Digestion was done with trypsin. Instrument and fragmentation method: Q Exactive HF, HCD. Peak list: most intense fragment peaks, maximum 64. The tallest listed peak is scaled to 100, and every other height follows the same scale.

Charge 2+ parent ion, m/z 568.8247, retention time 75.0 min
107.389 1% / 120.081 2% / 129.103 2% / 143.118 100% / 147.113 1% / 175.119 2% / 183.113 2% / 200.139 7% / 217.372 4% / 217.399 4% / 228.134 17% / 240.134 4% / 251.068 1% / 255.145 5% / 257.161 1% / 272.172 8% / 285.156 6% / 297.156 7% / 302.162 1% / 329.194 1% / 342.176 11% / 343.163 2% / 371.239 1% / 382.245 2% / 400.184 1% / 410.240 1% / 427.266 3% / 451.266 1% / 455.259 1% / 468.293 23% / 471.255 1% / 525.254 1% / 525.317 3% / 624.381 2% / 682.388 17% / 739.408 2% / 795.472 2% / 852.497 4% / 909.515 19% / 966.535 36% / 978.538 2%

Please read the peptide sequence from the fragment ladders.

Precursor m/z 568.8247, charge 2+, neutral mass 1135.635 Da.

y ions in order from the C-terminus, measured from water plus a proton (19.018):
y1 175.119: +156.101 = R
y2 272.172: +97.053 = P
y3 371.239: +99.067 = V
y4 468.293: +97.054 = P
y6 682.388: +214.095 = possibly D + V
y7 795.472: +113.084 = L/I
y8 852.497: +57.025 = G
y9 909.515: +57.018 = G
y10 966.535: +57.020 = G
Interval from the last y ion to the full peptide (MH+): 170.11 = L/I with the terminal +57.02

Here is the b series, read from the N-terminus and starting from a proton (1.007):
b2 228.134: +227.127 = possibly A + R, or L/I + N, or Q + V
b3 285.156: +57.022 = G
b4 342.176: +57.020 = G
b5 455.259: +113.083 = L/I

Result: (cam)-LGGGL(214.095 Da)PVPR, incomplete where a mass is shown. Leu and Ile weigh the same, so both are written L.

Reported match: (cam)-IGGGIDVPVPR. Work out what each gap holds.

- DV: calculated 214.095, observed 214.095
The whole peptide comes to 1135.635 Da, against 1135.635 measured.

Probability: 0.85
Marked peaks:
m/z 175.12: y1
m/z 272.17: y2
m/z 371.24: y3
m/z 468.29: y4
m/z 682.39: y6
m/z 795.47: y7
m/z 852.50: y8
m/z 909.52: y9
m/z 966.54: y10
m/z 228.13: b2
m/z 285.16: b3
m/z 342.18: b4
m/z 455.26: b5
m/z 255.15: y2-NH3
m/z 451.27: y4-NH3
m/z 143.12: a1
m/z 200.14: a2
m/z 257.16: a3
m/z 427.27: a5
m/z 343.16: GGID internal